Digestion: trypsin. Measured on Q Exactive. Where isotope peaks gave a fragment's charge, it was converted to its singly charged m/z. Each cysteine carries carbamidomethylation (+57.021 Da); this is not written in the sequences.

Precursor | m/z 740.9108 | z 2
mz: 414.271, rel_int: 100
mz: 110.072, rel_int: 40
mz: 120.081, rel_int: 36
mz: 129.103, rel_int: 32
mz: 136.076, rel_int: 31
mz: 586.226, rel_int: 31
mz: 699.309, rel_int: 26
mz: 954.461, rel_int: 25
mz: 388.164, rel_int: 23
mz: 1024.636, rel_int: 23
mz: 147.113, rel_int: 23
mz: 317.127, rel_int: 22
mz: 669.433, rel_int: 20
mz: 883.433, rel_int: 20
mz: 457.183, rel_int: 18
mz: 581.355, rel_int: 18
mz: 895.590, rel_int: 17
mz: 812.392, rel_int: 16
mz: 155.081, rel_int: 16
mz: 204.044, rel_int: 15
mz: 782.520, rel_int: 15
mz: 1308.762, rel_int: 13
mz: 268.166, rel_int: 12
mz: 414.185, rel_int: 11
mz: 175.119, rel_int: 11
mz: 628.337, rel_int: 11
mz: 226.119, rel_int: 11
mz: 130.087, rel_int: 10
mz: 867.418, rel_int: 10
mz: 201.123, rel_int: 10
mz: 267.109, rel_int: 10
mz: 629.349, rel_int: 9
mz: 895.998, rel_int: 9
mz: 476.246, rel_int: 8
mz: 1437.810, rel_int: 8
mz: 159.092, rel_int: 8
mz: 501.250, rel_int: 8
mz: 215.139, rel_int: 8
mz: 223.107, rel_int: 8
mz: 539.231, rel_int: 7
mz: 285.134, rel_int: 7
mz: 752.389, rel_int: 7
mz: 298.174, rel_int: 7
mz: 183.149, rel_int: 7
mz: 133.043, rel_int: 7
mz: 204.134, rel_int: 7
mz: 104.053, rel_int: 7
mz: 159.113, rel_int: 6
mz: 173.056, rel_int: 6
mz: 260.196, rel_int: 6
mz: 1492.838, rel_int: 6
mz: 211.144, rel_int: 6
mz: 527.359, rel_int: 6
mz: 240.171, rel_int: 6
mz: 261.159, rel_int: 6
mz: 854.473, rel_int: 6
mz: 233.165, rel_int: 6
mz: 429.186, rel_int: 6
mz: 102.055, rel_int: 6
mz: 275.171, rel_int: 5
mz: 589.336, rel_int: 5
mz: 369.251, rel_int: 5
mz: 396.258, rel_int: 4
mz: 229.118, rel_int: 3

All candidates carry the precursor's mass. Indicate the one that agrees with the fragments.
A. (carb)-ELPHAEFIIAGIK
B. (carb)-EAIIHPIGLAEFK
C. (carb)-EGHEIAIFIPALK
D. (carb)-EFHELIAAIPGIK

(carb)-EFHELIAAIPGIK, choice D.

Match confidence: 90%
Fragment assignments:
- immonium E, 102.06
- immonium H, 110.07
- immonium F, 120.08
- y1-H2O, 129.10
- y1-NH3, 130.09
- y1, 147.11
- PG internal, 155.08
- b1, 173.06
- IP-CO internal, 183.15
- IP internal, 211.14
- y2, 260.20
- HE internal, 267.11
- IPG internal, 268.17
- FH internal, 285.13
- LIAA internal, 369.25
- y4-H2O, 396.26
- y4, 414.27
- a3, 429.19
- b3, 457.18
- y5, 527.36
- y11^2+, 581.36
- b4, 586.23
- y7, 669.43
- b5, 699.31
- y8, 782.52
- b6, 812.39
- b7, 883.43
- y9, 895.59
- b8, 954.46
- y10, 1024.64
- y12, 1308.76